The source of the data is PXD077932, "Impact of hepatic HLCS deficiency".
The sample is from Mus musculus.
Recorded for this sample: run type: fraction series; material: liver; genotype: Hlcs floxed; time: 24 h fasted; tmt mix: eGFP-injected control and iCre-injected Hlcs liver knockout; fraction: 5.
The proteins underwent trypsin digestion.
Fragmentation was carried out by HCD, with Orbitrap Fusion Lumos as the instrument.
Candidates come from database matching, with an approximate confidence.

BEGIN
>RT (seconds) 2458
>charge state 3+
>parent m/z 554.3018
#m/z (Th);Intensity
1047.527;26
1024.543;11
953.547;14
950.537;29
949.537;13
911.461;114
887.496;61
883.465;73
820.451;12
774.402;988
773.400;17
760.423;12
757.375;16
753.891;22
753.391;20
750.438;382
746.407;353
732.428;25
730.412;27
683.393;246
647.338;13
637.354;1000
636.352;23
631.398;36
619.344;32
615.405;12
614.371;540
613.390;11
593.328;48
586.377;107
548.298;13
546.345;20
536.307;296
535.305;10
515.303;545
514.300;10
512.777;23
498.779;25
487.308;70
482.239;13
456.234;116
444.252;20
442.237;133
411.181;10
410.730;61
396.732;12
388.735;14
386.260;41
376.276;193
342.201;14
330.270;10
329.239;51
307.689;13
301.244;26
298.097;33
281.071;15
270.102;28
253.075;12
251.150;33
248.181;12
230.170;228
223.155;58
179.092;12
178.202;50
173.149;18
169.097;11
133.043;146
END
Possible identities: {"[TMT6plex]-VGEVC[Carbamidomethyl]HITC[Carbamidomethyl]K[TMT6plex]": "99%"}
Elemental formula: C65[13C]8H123N17[15N]2O20S2 | Theoretical neutral mass: 1659.8842 Da | Error: -0.4 ppm | Explained intensity: 84% | Cleavages seen: 9 of 9 | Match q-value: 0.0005 | Protein's organism: Mus musculus | Neutral mass: 1659.884 Da
Fragment annotation: 133.043: imm(C(cam)); 223.155: internal HI-CO; 230.170: tag ion; 251.150: internal HI; 270.102: internal C[Carbamidomethyl]H-CO; 298.097: internal C[Carbamidomethyl]H; 301.244: a1; 329.239: b1; 376.276: y1; 386.260: b2; 411.181: internal C[Carbamidomethyl]HI; 444.252: y5++; 456.234: b6++; 487.308: a3; 512.777: b7++; 515.303: b3; 536.307: y2; 548.298: prec-H2O+++; 586.377: a4; 614.371: b4; 619.344: y3-H2O; 637.354: y3; 732.428: y4-H2O; 746.407: a5; 750.438: y4; 774.402: b5; 883.465: a6; 887.496: y5; 911.461: b6; 1024.543: b7; 1047.527: y6